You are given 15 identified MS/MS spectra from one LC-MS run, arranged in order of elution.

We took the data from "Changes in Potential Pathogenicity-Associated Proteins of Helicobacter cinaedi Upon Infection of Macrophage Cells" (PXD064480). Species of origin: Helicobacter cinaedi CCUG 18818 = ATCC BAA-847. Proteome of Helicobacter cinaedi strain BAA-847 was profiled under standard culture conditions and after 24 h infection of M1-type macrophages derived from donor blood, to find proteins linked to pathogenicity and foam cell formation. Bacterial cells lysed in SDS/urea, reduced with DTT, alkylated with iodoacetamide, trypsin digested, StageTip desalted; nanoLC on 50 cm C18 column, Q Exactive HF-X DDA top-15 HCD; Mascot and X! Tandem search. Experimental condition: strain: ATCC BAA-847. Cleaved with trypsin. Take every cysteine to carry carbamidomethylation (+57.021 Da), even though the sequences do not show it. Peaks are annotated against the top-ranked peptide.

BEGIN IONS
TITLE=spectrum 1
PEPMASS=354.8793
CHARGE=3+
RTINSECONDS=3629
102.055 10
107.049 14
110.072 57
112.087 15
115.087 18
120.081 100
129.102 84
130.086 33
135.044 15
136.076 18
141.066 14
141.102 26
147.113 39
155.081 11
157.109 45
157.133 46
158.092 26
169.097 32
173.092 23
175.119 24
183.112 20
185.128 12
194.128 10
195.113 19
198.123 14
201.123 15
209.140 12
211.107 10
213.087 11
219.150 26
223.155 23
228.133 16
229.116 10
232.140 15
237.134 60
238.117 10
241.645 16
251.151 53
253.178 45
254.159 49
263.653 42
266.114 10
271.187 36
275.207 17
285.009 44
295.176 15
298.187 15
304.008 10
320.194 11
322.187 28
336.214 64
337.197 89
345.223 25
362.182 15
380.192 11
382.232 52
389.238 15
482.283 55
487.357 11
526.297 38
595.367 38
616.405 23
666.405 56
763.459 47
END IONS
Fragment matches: 110.072 Imm-H; 112.087 Imm-R-17; 157.109 y1-18; 158.092 y1-17; 175.119 y1; 211.107 b2-17; 228.133 b2; 232.140 y2; 241.645 y4(2+); 298.187 y5(2+); 322.187 internal ALH; 345.223 y3; 382.232 y7(2+); 482.283 y4; 595.367 y5; 666.405 y6; 763.459 y7
Sequences that fit:
#1 LNAPALHIGR selected as M+1: high
Mods: none; Calculated monoisotopic mass: 1060.6142 Da; Bond coverage: 8 of 9; Organism: Helicobacter cinaedi

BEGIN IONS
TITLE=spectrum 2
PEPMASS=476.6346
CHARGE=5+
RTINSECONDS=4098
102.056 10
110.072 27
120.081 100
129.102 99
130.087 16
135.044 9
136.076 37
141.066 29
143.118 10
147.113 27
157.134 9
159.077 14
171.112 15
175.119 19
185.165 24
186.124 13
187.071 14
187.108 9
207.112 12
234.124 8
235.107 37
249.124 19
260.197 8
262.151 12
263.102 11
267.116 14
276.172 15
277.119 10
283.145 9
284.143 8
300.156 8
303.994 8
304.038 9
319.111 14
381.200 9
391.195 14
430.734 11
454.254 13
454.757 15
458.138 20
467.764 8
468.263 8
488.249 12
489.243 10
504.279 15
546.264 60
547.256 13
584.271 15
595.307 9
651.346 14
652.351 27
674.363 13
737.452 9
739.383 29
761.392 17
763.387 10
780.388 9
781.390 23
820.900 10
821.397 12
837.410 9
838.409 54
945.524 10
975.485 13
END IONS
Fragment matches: 102.056 Imm-E; 110.072 Imm-H; 120.081 Imm-F; 159.077 a2; 175.119 y1; 187.071 b2; 381.200 y7(2+); 391.195 internal FKD; 430.734 y8(2+); 488.249 y9(2+); 489.243 y4; 504.279 internal FKDL; 546.264 y5; 674.363 y6; 761.392 y7; 763.387 y14(2+); 820.900 y15(2+); 821.397 y15(2+) iso1; 975.485 y9
Sequences that fit:
#1 ADFEFKDLSHNVDVSKGNAER selected as M+1: high
Mods: none; Calculated monoisotopic mass: 2377.1299 Da; Bond coverage: 10 of 20; Organism: Helicobacter cinaedi

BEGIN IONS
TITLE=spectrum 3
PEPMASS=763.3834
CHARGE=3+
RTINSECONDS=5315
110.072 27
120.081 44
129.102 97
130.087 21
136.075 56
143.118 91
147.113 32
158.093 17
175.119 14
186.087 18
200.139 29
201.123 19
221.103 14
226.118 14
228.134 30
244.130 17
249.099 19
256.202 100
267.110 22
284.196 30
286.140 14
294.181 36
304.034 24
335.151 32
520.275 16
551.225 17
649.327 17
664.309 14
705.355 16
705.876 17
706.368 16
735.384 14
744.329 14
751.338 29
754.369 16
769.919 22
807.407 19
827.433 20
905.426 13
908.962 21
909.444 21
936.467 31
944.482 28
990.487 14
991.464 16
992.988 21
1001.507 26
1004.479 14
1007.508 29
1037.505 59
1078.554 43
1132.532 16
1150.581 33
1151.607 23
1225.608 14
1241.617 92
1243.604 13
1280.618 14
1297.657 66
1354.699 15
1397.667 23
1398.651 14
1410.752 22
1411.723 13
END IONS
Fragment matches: 120.081 Imm-F; 129.102 y1-18; 130.087 y1-17; 136.075 Imm-Y; 147.113 y1; 286.140 b3; 294.181 y2; 520.275 internal YDKI; 649.327 y10(2+); 705.876 y11(2+); 769.919 y12(2+); 807.407 y6; 827.433 y13(2+); 908.962 y14(2+); 936.467 y7; 944.482 y15(2+); 990.487 b9; 992.988 y16-17(2+); 1001.507 y16(2+); 1037.505 y8; 1150.581 y9; 1280.618 y10-17; 1297.657 y10; 1410.752 y11
Sequences that fit:
#1 GDINAYDKIFITENRNEFK selected as M+1: high
Mods: none; Calculated monoisotopic mass: 2286.1281 Da; Bond coverage: 13 of 18

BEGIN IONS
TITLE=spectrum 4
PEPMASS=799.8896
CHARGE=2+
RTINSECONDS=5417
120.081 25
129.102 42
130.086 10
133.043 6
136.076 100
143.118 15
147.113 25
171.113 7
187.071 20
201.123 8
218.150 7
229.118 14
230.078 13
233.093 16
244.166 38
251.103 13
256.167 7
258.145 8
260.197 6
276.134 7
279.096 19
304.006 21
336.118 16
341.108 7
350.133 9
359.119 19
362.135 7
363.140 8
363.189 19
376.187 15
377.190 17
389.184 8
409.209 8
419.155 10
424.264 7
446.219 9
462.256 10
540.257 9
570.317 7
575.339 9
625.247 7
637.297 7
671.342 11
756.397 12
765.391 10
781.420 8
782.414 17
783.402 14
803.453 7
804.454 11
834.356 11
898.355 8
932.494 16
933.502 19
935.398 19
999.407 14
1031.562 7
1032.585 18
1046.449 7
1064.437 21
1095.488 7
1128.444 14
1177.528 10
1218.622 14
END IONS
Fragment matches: 129.102 y1-18; 130.086 y1-17; 136.076 Imm-Y; 147.113 y1; 258.145 y2-18; 350.133 internal YGE; 362.135 b3-18; 363.189 y3; 419.155 b4-18; 462.256 y4; 575.339 y5; 803.453 y7; 804.454 y7 iso1; 932.494 y8; 933.502 y8 iso1; 1031.562 y9
Sequences that fit:
#1 ESYGEVEVELVSEK selected as M+2: high
Mods: none; Calculated monoisotopic mass: 1595.7566 Da; Bond coverage: 7 of 13; Organism: Helicobacter cinaedi

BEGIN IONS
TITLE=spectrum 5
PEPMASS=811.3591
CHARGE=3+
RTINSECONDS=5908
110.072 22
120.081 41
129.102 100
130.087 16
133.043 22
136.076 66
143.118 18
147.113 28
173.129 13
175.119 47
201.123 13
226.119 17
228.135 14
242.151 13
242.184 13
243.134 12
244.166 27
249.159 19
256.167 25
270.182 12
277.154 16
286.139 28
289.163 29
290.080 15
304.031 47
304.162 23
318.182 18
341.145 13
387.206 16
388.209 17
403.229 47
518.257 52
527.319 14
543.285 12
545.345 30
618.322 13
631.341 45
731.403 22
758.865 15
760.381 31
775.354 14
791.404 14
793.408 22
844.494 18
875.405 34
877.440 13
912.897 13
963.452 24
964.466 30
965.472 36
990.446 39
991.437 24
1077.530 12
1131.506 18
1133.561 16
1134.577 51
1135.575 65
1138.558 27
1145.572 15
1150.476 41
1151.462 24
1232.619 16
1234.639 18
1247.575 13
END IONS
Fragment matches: 120.081 Imm-F; 133.043 Imm-C(cam); 175.119 y1; 242.184 b2; 286.139 internal DGI; 304.162 y2; 318.182 internal GIF; 403.229 y3; 518.257 y4; 527.319 b5; 631.341 y5; 731.403 b7; 760.381 y6; 844.494 b8; 875.405 y7; 990.446 y8; 1133.561 b10; 1150.476 y9
Sequences that fit:
#1 LKDGIFGICEM(ox)CDDEIDVER selected as M+2: high
Mods: oxidation on M11; Calculated monoisotopic mass: 2429.0549 Da; Bond coverage: 14 of 19; Organism: Helicobacter cinaedi

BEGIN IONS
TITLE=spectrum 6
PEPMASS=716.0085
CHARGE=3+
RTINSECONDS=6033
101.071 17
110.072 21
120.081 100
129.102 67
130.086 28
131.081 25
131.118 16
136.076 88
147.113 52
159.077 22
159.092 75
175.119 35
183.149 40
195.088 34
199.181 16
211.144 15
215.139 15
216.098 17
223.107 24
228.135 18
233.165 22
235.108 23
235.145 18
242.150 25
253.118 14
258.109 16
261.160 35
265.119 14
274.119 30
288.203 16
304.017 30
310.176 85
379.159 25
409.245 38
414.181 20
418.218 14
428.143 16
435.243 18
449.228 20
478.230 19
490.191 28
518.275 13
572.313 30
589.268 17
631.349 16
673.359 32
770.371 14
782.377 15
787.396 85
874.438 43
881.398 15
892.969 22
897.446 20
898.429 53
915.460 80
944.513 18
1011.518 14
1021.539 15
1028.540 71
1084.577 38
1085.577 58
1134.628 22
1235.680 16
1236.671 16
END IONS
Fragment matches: 101.071 Imm-Q; 129.102 y1-18; 130.086 y1-17; 131.081 a2; 136.076 Imm-Y; 147.113 y1; 159.077 b2; 159.092 Imm-W; 216.098 internal NT; 242.150 internal LQ; 258.109 internal QE; 265.119 internal TY; 274.119 internal SW; 310.176 y2; 379.159 internal NTY; 409.245 y3; 414.181 b4-18; 449.228 y7-18(2+); 478.230 internal NTYV; 572.313 y4; 673.359 y5; 770.371 y6-17; 787.396 y6; 897.446 y7-18; 898.429 y7-17; 915.460 y7; 1011.518 y8-17; 1028.540 y8
Sequences that fit:
#1 SASWQEGSN(deam)GILQNTYVYK: fairly high
Mods: deamidation on N9; Calculated monoisotopic mass: 2145.0015 Da; Mass error: +1.0 ppm; Bond coverage: 9 of 18; Organism: Helicobacter cinaedi

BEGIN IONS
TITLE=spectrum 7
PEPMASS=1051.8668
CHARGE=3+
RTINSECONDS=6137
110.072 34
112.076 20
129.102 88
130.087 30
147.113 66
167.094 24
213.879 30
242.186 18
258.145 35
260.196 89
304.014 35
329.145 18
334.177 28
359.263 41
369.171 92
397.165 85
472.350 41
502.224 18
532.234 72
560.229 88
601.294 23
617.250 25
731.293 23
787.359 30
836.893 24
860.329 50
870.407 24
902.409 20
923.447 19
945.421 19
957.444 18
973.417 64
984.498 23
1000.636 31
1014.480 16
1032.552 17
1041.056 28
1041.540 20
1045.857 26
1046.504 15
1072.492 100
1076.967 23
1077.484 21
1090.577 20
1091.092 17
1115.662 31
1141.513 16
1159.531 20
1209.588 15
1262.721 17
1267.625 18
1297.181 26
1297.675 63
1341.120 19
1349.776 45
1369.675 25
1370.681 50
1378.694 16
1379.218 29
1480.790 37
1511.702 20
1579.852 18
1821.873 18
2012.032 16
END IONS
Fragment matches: 110.072 Imm-H; 129.102 y1-18; 130.087 y1-17; 147.113 y1; 242.186 y2-18; 258.145 internal KE; 260.196 y2; 329.145 internal NDV; 359.263 y3; 369.171 a4; 397.165 b4; 472.350 y4; 532.234 a5; 560.229 b5; 617.250 b6; 731.293 b7; 787.359 b15(2+); 836.893 b16(2+); 860.329 b8; 902.409 b17(2+); 945.421 a9; 973.417 b9; 1000.636 y9; 1032.552 y19-17(2+); 1041.056 y19(2+); 1045.857 p-17(3+); 1072.492 b10; 1076.967 b20(2+); 1090.577 y20(2+); 1115.662 y10; 1141.513 b11-18; 1159.531 b11; 1262.721 y11; 1297.181 y24(2+); 1297.675 y24(2+) iso1; 1341.120 b25(2+); 1349.776 y12; 1378.694 y25(2+); 1480.790 y13; 1579.852 y14
Sequences that fit:
#1 MAGHYGNELVSGKNDVMSFDKESAILVLK selected as M+1: high
Mods: none; Calculated monoisotopic mass: 3151.5682 Da; Bond coverage: 18 of 28; Organism: Helicobacter cinaedi

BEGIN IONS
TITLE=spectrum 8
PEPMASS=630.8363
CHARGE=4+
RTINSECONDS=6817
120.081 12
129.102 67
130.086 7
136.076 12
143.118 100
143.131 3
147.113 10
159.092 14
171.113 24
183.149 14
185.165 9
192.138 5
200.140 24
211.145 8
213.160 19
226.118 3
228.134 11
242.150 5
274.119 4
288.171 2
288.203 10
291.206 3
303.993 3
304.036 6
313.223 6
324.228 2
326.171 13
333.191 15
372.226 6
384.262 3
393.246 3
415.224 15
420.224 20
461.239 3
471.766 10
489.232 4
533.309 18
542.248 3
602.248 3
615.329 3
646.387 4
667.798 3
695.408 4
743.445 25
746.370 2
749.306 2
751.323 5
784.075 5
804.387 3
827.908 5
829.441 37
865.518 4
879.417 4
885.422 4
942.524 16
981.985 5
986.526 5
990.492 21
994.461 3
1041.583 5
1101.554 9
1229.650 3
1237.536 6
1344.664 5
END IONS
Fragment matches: 120.081 Imm-F; 129.102 y1-18; 130.086 y1-17; 136.076 Imm-Y; 143.118 a2; 147.113 y1; 159.092 Imm-W; 171.113 b2; 183.149 internal PL-28; 200.140 a3; 211.145 internal PL; 228.134 b3; 242.150 internal GIA; 274.119 internal SW; 313.223 internal IAK; 324.228 internal PIL; 326.171 internal PLD; 333.191 y2; 372.226 y6(2+); 420.224 y3; 489.232 internal PLDY; 533.309 y4; 615.329 y10(2+); 646.387 y5; 743.445 y6; 746.370 y12(2+); 751.323 internal PLDYFD; 827.908 y13(2+); 865.518 b9; 885.422 y14(2+); 981.985 y16-17(2+); 986.526 y8; 990.492 y16(2+); 1101.554 y9; 1229.650 y10
Sequences that fit:
#1 GLGIAKPLDYFDKDNEPILSWK selected as M+1: high
Mods: none; Calculated monoisotopic mass: 2518.3108 Da; Bond coverage: 15 of 21; Organism: Helicobacter cinaedi

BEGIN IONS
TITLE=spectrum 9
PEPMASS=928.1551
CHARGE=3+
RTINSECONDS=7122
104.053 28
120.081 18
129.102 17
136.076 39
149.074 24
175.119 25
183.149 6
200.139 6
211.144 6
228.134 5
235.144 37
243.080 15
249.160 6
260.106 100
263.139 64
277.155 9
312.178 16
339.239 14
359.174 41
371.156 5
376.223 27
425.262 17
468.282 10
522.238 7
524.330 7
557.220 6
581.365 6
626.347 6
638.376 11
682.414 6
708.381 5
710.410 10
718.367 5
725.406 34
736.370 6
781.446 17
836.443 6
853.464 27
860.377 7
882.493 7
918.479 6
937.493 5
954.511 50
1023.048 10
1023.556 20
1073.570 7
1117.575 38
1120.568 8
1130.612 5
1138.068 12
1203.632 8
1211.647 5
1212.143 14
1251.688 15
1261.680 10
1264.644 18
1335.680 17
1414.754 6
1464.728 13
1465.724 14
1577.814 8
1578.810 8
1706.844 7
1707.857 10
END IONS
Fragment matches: 104.053 Imm-M; 120.081 Imm-F; 136.076 Imm-Y; 175.119 y1; 183.149 internal PL-28; 200.139 internal QV-28; 211.144 internal PL; 228.134 internal QV; 235.144 internal VY-28; 243.080 b2-17; 249.160 internal YL-28; 260.106 b2; 263.139 internal VY; 277.155 internal YL; 312.178 y2; 339.239 internal PLK; 359.174 b3; 376.223 internal VYL; 425.262 y3; 468.282 internal PLKE; 522.238 b4; 524.330 y4; 581.365 internal PLKEI; 638.376 y5; 708.381 y6-17; 710.410 internal PLKEIE; 725.406 y6; 736.370 b6; 836.443 y7-17; 853.464 y7; 937.493 y8-17; 954.511 y8; 1023.048 y17(2+); 1023.556 y17(2+) iso1; 1073.570 y18(2+); 1117.575 y9; 1211.647 y20(2+); 1212.143 y20(2+) iso1; 1264.644 y10; 1335.680 y11; 1464.728 y12; 1465.724 y12 iso1; 1577.814 y13; 1578.810 y13 iso1; 1706.844 y14; 1707.857 y14 iso1
Sequences that fit:
#1 MQVYLTPLKEIEAFYTQSNVLHR selected as M+2: high
Mods: none; Calculated monoisotopic mass: 2779.4367 Da; Bond coverage: 19 of 22; Organism: Helicobacter cinaedi

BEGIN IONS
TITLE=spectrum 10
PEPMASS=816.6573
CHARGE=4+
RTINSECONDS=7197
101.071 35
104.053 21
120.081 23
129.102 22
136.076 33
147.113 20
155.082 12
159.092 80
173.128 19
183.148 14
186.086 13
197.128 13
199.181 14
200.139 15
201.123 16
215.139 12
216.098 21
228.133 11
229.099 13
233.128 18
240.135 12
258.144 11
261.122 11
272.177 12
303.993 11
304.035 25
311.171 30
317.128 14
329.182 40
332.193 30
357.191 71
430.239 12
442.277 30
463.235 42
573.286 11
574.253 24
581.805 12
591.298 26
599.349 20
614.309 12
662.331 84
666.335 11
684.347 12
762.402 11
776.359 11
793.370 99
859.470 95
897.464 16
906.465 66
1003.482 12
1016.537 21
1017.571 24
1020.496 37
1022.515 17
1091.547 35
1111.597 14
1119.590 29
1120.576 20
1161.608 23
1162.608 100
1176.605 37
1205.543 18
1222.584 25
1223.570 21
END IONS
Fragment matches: 101.071 Imm-Q; 104.053 Imm-M; 129.102 y1-18; 147.113 y1; 173.128 a2; 201.123 b2; 258.144 y2-17; 311.171 b3-18; 317.128 internal MAN; 329.182 b3; 332.193 y3; 463.235 y4; 591.298 y5; 614.309 b6; 662.331 y6; 793.370 y7; 897.464 b17-18(2+); 906.465 y8; 1003.482 y9-17; 1020.496 y9; 1091.547 y10; 1205.543 y11-17; 1222.584 y11
Sequences that fit:
#1 LSQLGDSPITLIKEDSNPMMANLMAQMGQK selected as M+2: fairly high
Mods: none; Calculated monoisotopic mass: 3260.5913 Da; Bond coverage: 13 of 29; Organism: Helicobacter cinaedi

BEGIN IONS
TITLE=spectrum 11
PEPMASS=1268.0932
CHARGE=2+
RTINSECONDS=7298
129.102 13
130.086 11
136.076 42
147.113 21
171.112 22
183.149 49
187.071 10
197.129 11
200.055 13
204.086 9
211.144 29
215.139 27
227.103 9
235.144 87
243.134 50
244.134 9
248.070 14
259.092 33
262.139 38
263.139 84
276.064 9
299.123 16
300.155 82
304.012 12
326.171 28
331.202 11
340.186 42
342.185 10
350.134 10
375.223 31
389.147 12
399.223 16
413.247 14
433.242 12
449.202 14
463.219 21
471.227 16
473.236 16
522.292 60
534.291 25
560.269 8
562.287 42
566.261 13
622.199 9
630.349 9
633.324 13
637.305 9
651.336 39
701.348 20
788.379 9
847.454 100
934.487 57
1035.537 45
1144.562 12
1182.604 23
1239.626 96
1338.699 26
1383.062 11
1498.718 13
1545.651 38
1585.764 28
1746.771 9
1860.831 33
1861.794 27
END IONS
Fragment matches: 129.102 y1-18; 130.086 y1-17; 136.076 Imm-Y; 147.113 y1; 171.112 internal LG; 187.071 internal GE; 197.129 internal PV; 215.139 internal EI-28; 235.144 a2; 243.134 internal EI; 248.070 internal CS; 262.139 y2; 263.139 b2; 276.064 internal N(deam)C; 300.155 internal LGE; 326.171 internal PVE; 375.223 y3; 389.147 internal IN(deam)C; 399.223 internal VLGE; 433.242 b4; 473.236 internal PVEF; 522.292 y4; 534.291 a5; 562.287 b5; 633.324 y5-18; 651.336 y5; 701.348 internal PVEFLD; 847.454 y7; 934.487 y8; 1035.537 y9; 1182.604 y10; 1239.626 y11; 1338.699 y12; 1498.718 y13; 1585.764 y14; 1860.831 y16
Sequences that fit:
#1 YVLGEIN(deam)CSCVGFTSPVEFLDK: high
Mods: deamidation on N7; Calculated monoisotopic mass: 2534.1709 Da; Mass error: +0.4 ppm; Bond coverage: 17 of 21

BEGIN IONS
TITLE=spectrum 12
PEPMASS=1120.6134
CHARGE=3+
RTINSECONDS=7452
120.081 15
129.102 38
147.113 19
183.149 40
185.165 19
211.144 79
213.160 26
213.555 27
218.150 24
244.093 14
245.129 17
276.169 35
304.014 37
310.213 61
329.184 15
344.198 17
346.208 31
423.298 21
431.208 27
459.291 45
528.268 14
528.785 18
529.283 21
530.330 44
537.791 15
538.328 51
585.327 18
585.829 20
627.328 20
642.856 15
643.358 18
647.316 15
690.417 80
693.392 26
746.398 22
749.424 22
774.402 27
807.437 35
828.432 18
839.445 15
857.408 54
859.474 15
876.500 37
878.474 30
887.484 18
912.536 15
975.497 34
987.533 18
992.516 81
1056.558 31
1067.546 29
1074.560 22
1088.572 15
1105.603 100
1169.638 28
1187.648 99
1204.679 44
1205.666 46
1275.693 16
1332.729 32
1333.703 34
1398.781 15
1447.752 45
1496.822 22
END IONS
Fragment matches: 120.081 Imm-F; 129.102 y1-18; 147.113 y1; 183.149 internal LP-28; 185.165 a2; 211.144 internal LP; 213.160 b2; 218.150 y2; 244.093 internal DGA; 276.169 internal FK; 310.213 internal PLV; 329.184 y3-17; 346.208 y3; 423.298 internal LPLV; 459.291 y4; 528.785 b10-18(2+); 529.283 b10-18(2+) iso1; 530.330 y5; 537.791 b10(2+); 585.327 b11-18(2+); 585.829 b11-18(2+) iso1; 642.856 b12(2+); 643.358 b12(2+) iso1; 693.392 y6; 807.437 y7; 828.432 b7-17; 878.474 y8; 975.497 y9-17; 987.533 b9; 992.516 y9; 1056.558 b10-18; 1074.560 b10; 1088.572 y10-17; 1105.603 y10; 1169.638 b11-18; 1187.648 b11; 1204.679 y11; 1275.693 y12; 1332.729 y13; 1447.752 y14
Sequences that fit:
#1 IVFKPMEAASLPLVLDSVDGAVINANYALQAK selected as M+2: high
Mods: none; Calculated monoisotopic mass: 3356.8054 Da; Bond coverage: 19 of 31; Organism: Helicobacter cinaedi

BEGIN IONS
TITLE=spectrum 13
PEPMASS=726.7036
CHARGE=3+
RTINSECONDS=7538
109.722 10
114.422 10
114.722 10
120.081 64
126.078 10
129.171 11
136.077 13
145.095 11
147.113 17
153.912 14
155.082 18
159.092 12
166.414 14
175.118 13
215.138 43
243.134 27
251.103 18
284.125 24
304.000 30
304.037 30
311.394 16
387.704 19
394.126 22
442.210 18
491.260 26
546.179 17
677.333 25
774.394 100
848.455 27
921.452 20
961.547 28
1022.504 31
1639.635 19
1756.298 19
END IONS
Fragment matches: 120.081 Imm-F; 145.095 a2; 147.113 y1; 155.082 b2-18; 159.092 Imm-W; 215.138 internal LT; 243.134 internal EI; 284.125 b3-18; 387.704 y6(2+); 442.210 internal PWSA; 491.260 y4; 677.333 y5; 774.394 y6; 921.452 y7; 1022.504 y8
Sequences that fit:
#1 ATEIEVDGINLTFPWSAWK selected as M+1: fairly high
Mods: none; Calculated monoisotopic mass: 2176.0841 Da; Bond coverage: 6 of 18

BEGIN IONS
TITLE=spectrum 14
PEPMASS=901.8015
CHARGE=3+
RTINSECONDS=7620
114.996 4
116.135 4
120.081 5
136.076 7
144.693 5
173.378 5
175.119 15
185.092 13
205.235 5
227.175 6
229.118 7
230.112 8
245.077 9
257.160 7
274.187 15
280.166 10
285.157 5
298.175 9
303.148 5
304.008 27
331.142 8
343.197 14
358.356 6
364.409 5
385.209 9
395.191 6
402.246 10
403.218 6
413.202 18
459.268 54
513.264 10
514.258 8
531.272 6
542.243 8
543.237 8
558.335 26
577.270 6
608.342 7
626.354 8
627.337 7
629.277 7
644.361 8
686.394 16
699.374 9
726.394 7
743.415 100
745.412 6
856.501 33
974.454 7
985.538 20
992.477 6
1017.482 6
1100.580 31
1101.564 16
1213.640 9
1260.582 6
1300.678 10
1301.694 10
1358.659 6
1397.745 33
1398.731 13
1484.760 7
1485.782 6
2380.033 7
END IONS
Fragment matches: 175.119 y1; 185.092 internal SP; 227.175 internal IL; 229.118 internal LD; 230.112 internal TQ; 245.077 internal DE; 257.160 y2-17; 274.187 y2; 280.166 internal LSP-18; 285.157 internal GQV; 298.175 internal LSP; 331.142 internal CGI; 343.197 internal LTQ; 385.209 b4-18; 402.246 y3; 403.218 b4; 413.202 internal PSLD; 459.268 y4; 513.264 b5-18; 514.258 b5-17; 531.272 b5; 542.243 internal PSLDE; 558.335 y5; 626.354 b6-18; 627.337 b6-17; 644.361 b6; 686.394 y6; 699.374 y13(2+); 726.394 y7-17; 743.415 y7; 856.501 y8; 974.454 b9-18; 985.538 y9; 1100.580 y10; 1213.640 y11; 1300.678 y12; 1397.745 y13; 1484.760 y14
Sequences that fit:
#1 STLTQIMCGILSPSLDELGQVGQVR selected as M+1: high
Mods: only the fixed ones; Calculated monoisotopic mass: 2701.3779 Da; Bond coverage: 17 of 24; Organism: Helicobacter cinaedi

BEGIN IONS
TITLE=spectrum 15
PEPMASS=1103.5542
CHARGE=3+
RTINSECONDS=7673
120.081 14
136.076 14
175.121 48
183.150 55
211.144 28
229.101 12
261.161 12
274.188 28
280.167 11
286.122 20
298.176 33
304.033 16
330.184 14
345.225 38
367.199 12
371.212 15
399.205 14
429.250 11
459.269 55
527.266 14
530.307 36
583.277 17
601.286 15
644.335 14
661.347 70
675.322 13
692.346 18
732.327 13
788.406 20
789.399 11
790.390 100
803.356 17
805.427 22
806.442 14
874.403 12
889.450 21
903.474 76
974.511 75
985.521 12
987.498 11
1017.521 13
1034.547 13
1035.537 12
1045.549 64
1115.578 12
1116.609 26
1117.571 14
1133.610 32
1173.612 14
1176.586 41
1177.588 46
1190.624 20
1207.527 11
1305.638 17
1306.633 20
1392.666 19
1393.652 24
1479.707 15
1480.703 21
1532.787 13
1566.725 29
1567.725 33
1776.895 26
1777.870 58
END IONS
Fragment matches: 120.081 Imm-F; 175.121 y1; 183.150 internal LP-28; 211.144 internal LP; 229.101 internal PM; 261.161 b2; 274.188 y2; 280.167 internal PIS-18; 286.122 internal GPM; 298.176 internal PIS; 330.184 b3-18; 345.225 y3; 399.205 internal GPML; 429.250 b4-18; 459.269 y4; 530.307 y5; 601.286 internal PISSSE; 661.347 y6; 675.322 b6-17; 692.346 b6; 788.406 b7-17; 790.390 y7; 805.427 b7; 889.450 b8-17; 903.474 y8; 974.511 y9; 987.498 y28(3+); 1017.521 b9-17; 1034.547 b9; 1045.549 y10; 1133.610 b10; 1173.612 b11-17; 1176.586 y11; 1177.588 y11 iso1; 1190.624 b11; 1305.638 y12; 1306.633 y12 iso1; 1392.666 y13; 1479.707 y14; 1480.703 y14 iso1; 1566.725 y15; 1567.725 y15 iso1
Sequences that fit:
#1 LFSVMNITQVGPMLPISSSEMAALEMANAVR selected as M+1: fairly high
Mods: none; Calculated monoisotopic mass: 3306.6484 Da; Bond coverage: 22 of 30